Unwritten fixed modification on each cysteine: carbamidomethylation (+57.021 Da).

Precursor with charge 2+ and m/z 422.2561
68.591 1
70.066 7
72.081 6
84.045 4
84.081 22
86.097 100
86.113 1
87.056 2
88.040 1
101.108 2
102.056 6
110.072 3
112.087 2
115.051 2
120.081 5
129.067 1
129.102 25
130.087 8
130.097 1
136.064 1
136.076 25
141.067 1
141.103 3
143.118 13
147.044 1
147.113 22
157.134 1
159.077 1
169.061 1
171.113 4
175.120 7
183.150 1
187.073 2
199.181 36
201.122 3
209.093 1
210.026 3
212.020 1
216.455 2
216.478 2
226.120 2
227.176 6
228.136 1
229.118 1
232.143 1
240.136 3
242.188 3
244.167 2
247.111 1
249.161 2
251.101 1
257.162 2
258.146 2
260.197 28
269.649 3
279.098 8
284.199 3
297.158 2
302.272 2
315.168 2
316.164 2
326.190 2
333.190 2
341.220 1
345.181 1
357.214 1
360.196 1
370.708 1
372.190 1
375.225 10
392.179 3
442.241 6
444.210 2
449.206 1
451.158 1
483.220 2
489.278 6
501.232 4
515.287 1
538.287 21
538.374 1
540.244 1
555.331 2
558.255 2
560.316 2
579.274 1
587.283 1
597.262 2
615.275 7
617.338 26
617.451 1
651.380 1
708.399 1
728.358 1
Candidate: LIGAGVTGR
Probability: 0.99
Modifications: none
Precursor mass error: +0.3 ppm
Share of listed intensity explained: 39%
Bonds covered: 6 of 8
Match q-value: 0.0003
Neutral mass: 842.498 Da
Order not shown by the fragments: G5-V6
Assignments: imm. V (72.081); imm. L/I (86.097); imm. R-NH3 (112.087); y1 (175.120); a2 (199.181); b2 (227.176); internal-AGV (228.136); y2 (232.143); internal-GVT-H2O (240.136); internal-GVT (258.146); b3 (284.199); internal-GVTG (315.168); y3-NH3 (316.164); y3 (333.190); y5 (489.278); y6 (560.316); y7 (617.338); b8-H2O (651.380)

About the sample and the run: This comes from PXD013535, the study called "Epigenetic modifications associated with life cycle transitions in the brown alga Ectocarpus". The sample under study is from Ectocarpus siliculosus. The sample: strain: Ec32; material: histones from isolated nuclei; extract: acid-extracted histones, SDS-PAGE gel band, protease digest. For digestion, trypsin was used. Instrument used: Q Exactive HF-X. Fragmentation used: HCD.